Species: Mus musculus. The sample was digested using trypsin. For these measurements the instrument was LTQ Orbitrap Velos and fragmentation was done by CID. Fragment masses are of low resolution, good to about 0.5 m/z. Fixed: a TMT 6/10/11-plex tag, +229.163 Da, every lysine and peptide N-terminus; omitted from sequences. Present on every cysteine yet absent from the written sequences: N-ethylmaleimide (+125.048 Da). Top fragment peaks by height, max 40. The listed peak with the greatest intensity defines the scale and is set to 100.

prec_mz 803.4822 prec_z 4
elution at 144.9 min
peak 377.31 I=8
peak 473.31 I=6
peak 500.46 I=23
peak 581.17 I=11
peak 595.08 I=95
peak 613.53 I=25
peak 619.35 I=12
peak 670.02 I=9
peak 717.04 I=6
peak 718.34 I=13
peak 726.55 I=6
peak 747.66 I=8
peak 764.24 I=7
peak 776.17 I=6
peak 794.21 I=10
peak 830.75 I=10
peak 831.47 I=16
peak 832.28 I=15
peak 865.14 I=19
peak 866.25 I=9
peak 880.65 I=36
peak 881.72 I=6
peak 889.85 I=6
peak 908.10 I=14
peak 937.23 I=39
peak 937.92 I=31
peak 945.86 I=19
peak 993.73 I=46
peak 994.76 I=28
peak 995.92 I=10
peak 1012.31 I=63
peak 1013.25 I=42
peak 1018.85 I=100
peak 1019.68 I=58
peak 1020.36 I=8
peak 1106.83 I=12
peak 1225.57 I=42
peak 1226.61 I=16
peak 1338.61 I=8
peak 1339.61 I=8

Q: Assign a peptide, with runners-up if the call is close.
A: FLEVIKPFCVILPEIQKPER
Confidence in the match: 99%
Other contenders: none close

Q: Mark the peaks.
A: b1 (377.31) | b2-17 (473.31) | y6^2+ (500.46) | b6^2+ (595.08) | y8^2+ (613.53) | b3 (619.35) | y9^2+ (670.02) | b8^2+ (717.04) | b4 (718.34) | y10^2+ (726.55) | y11^2+ (776.17) | y15^3+ (794.21) | b9^2+ (830.75) | b5 (831.47) | y17^3+ (865.14) | b10^2+ (880.65) | y12^2+ (889.85) | y18^3+ (908.10) | b11^2+ (937.23) | b17^3+ (937.92) | y19^3+ (945.86) | b12^2+ (993.73) | y14^2+ (1012.31) | b14^2+ (1106.83) | y8 (1225.57) | y8 isotope (1226.61) | y9 (1338.61) | y9 isotope (1339.61)

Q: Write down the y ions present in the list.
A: y6, y8, y9, y10, y11, y12, y14, y15, y17, y18 and y19.

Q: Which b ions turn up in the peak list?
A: b1, b3, b4, b5, b6, b8, b9, b10, b11, b12, b14 and b17.

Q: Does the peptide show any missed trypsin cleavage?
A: None.